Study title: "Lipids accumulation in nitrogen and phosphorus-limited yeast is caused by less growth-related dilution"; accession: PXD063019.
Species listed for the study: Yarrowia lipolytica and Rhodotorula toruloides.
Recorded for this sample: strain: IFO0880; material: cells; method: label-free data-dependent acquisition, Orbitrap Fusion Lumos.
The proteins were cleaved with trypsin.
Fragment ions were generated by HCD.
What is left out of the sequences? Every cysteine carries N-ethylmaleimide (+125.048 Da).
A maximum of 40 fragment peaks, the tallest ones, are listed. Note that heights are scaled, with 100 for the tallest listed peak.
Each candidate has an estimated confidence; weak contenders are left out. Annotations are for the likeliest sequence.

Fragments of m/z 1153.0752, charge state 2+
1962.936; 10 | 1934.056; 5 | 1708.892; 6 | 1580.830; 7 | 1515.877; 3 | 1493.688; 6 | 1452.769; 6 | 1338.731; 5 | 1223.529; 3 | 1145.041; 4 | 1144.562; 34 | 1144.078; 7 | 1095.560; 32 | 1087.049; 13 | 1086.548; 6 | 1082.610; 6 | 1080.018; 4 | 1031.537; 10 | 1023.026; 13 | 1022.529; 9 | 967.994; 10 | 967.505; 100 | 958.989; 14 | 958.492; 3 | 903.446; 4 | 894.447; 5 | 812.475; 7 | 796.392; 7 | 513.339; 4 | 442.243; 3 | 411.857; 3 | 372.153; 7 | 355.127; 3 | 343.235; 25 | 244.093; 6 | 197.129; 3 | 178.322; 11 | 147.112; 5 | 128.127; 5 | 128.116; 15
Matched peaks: 147.11 y1; 197.13 int(PV); 244.09 b2; 343.24 y3; 355.13 b3-NH3; 372.15 b3; 513.34 y5; 812.48 y8; 958.99 y19-NH3++; 967.51 y19++; 1023.03 y20-NH3++; 1031.54 y20++; 1080.02 b21++; 1082.61 y11; 1087.05 y21-NH3++; 1095.56 y21++; 1144.08 precursor-H2O++; 1144.56 precursor-NH3++; 1223.53 b11; 1338.73 y13; 1452.77 y14; 1493.69 b14; 1580.83 y15; 1708.89 y16; 1962.94 b19
Interpretation: DQQPGAQQNQQGGRPMAGLPVK
Certainty: 99%
Alternative assignments: none
Formula: C95H157N33O32S
Calculated mass: 2304.1393 Da
Bonds covered: 12 of 21
Stretches of unproven order: P4-A6, G12-R14, P15-A17, G18-L19, P20-V21